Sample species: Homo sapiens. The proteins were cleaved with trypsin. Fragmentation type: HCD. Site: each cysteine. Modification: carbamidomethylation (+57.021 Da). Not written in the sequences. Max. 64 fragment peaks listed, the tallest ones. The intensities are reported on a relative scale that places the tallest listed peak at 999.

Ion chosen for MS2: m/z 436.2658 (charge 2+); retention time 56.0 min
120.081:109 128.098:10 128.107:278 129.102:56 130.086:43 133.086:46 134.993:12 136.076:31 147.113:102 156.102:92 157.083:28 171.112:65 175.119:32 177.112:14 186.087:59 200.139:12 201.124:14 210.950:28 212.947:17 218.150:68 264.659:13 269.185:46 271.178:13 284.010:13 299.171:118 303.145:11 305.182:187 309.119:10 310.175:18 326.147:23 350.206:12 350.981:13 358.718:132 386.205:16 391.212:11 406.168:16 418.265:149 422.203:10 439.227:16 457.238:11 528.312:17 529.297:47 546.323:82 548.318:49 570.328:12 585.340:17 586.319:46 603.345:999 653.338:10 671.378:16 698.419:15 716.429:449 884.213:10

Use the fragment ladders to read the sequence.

The precursor ion (m/z 436.2658, charge 2+) has a neutral mass of 870.517 Da.

y series | from C-terminus | start H2O + H+ (19.018):
y1 147.113: +128.095 = K
y2 218.150: +71.037 = A
y3 305.182: +87.032 = S
y4 418.265: +113.083 = L/I
y5 546.323: +128.058 = Q
y6 603.345: +57.022 = G
y7 716.429: +113.084 = L/I
What remains between the final y ion and the whole peptide (MH+)? 155.10 = L/I with the terminal +42.01

b ions in order from the N-terminus, measured from a proton (1.007):
b1 156.102: +155.095 = L/I with the terminal +42.01
b2 269.185: +113.083 = L/I

Sequence matched: (ac)-LLGQLSAK (theoretical mass 870.517 Da). The ladders do not distinguish L from I.

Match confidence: 99%
Fragment matches: {"128.11": "a1", "129.10": "y1-18", "130.09": "y1-17", "147.11": "y1", "156.10": "b1", "171.11": "internal LG", "186.09": "internal GQ", "200.14": "y2-18", "201.12": "y2-17", "218.15": "y2", "264.66": "y5-18^2", "269.19": "b2", "299.17": "internal LGQ", "305.18": "y3", "350.21": "y7-17^2", "358.72": "y7^2", "386.21": "internal GQLS", "418.27": "y4", "528.31": "y5-18", "529.30": "y5-17", "546.32": "y5", "585.34": "y6-18", "586.32": "y6-17", "603.35": "y6", "698.42": "y7-18", "716.43": "y7"}